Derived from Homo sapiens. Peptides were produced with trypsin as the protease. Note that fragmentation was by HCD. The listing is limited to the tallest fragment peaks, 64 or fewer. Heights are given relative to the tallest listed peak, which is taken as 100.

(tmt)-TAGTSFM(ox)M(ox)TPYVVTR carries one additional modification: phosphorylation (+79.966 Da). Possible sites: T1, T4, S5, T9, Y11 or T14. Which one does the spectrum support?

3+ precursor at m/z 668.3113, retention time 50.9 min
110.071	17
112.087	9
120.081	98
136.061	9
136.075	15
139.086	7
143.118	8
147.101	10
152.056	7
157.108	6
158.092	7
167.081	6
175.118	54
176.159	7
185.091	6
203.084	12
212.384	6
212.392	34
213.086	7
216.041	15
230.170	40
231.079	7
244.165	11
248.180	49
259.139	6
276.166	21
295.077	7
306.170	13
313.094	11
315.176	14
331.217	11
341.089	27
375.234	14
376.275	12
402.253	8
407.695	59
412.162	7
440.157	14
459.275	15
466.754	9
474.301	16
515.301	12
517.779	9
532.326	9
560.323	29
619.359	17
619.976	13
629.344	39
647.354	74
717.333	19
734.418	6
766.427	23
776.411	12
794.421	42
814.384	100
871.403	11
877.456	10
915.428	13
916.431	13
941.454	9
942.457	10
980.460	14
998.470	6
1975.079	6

Compatible with y6++ at 407.695, y5+ at 717.333 and y6+ at 814.384: Y11. Not compatible: T9. Ion(s) y2+ at 276.166, y3+ at 375.234 and y4+ at 474.301: match for Y11, no match for T14. Checked against y6++ at 407.695, b5+ at 647.354 and y6+ at 814.384: Y11 fits, no fit for S5. The modification resides on Y11; written in full, (tmt)-TAGTSFM(ox)M(ox)TPY(ph)VVTR.

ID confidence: high
Peaks accounted for:
112.087,immonium R-NH3
120.081,immonium F
136.075,immonium Y
157.108,y1-H2O+
158.092,y1-NH3+
175.118,y1+
216.041,immonium Y(ph)
230.170,cleaved tag
259.139,y2-NH3+
276.166,y2+
295.077,int. M(ox)M(ox)
313.094,int. PY(ph)-CO
331.217,b1+
341.089,int. PY(ph)
375.234,y3+
402.253,b2+
407.695,y6++
440.157,int. PY(ph)V
459.275,b3+
474.301,y4+
532.326,a4+
560.323,b4+
619.359,a5+
629.344,b5-H2O+
647.354,b5+
717.333,y5+
766.427,a6+
776.411,b6-H2O+
794.421,b6+
814.384,y6+
877.456,b7-CH4SO+
915.428,y7+
916.431,y7+ isotope
941.454,b7+
942.457,b7+ isotope
998.470,y8-CH4SO+